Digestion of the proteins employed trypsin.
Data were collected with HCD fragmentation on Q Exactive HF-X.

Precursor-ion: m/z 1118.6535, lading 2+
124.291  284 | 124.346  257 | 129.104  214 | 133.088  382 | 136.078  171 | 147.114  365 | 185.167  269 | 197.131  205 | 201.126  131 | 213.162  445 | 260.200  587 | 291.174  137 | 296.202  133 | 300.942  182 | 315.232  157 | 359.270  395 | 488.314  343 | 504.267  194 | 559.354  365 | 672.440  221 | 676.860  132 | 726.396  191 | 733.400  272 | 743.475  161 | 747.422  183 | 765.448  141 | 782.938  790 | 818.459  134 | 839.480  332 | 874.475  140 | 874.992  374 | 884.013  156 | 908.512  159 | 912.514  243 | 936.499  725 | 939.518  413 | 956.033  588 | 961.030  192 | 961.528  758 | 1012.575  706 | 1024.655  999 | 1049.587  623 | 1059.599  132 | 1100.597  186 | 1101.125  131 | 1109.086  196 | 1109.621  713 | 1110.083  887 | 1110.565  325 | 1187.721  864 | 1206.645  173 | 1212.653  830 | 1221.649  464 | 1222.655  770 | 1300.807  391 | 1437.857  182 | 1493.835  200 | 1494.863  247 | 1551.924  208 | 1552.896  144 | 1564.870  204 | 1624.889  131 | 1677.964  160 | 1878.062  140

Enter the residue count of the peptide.
Length: 23 residues.

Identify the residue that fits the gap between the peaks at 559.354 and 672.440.
The observed gap, 113.086, agrees with the residue mass of leucine or isoleucine (L/I), 113.084.

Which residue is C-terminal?
Residue: lysine (K).

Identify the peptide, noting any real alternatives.
* VILSGGGTGGHIYPALALAEVIK | 99%

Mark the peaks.
147.114: y1 +K, 260.200: y2 +I, 359.270: y3 +V, 488.314: y4 +E, 559.354: y5 +A, 672.440: y6 +L, 743.475: y7 +A, 1024.655: y10 +PAL, 1187.721: y11 +Y, 1300.807: y12 +I, 1437.857: y13 +H, 1551.924: y15 +GG, 884.013: y18^2 +GGT, 912.514: y19^2 +G, 956.033: y20^2 +S, 1012.575: y21^2 +L, 213.162: b2 +VI, 936.499: b11, 1049.587: b12 +I, 1212.653: b13 +Y, 1493.835: b16 +PAL, 747.422: b16^2, 1564.870: b17 +A, 782.938: b17^2, 1677.964: b18 +L, 839.480: b18^2, 874.992: b19^2 +A, 939.518: b20^2 +E, 129.104: y1-H2O, 818.459: y16-NH3^2, 185.167: a2, 908.512: a11, 201.126: internal LS, 136.078: imm(Y)

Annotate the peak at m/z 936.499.
At m/z 936.499: b11, corresponding to the first 11 residues (VILSGGGTGGH), charge 1+.